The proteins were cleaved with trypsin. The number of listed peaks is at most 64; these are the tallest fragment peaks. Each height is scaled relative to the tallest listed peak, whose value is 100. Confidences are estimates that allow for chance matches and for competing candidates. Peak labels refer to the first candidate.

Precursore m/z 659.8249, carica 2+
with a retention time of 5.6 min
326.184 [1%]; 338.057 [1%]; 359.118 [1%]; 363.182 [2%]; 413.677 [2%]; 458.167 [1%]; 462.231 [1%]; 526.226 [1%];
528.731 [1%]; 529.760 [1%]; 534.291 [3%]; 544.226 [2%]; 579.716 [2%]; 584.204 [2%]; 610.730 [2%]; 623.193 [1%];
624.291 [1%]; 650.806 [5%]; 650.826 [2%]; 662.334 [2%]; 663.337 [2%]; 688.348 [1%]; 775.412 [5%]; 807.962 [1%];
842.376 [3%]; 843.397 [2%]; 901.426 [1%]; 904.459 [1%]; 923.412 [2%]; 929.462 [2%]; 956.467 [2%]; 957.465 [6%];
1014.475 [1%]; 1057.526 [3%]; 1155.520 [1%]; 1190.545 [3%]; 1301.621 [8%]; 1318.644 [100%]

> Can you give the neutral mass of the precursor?
Using (m/z − 1.00728) × 2, the mass is 1317.635 Da.

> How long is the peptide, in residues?
The peptide has 12 residues.

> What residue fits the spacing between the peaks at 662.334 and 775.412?
The gap comes to 113.078. The residue that fits is leucine or isoleucine (L/I), residue mass 113.084.

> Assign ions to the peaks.
363.182: y3 +TDK, 662.334: y6 +EGL, 775.412: y7 +I, 904.459: y8 +E, 1190.545: y11 +GDN, 544.226: b5, 843.397: b8 +IEG, 956.467: b9 +L, 1057.526: b10 +T, 526.226: b5-H2O, 413.677: b8-NH3²⁺, 1155.520: b11-NH3, 650.826: prec-H2O²⁺, 1318.644: prec

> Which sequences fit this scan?
KGDNEIEGLTDK, 99%

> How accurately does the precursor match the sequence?
The mass error is -4.5 ppm, as the calculated m/z is 659.8279.

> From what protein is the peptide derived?
40S ribosomal protein S6, putative (PBK173_000416500, A0A122ISR1), residues 116 to 127.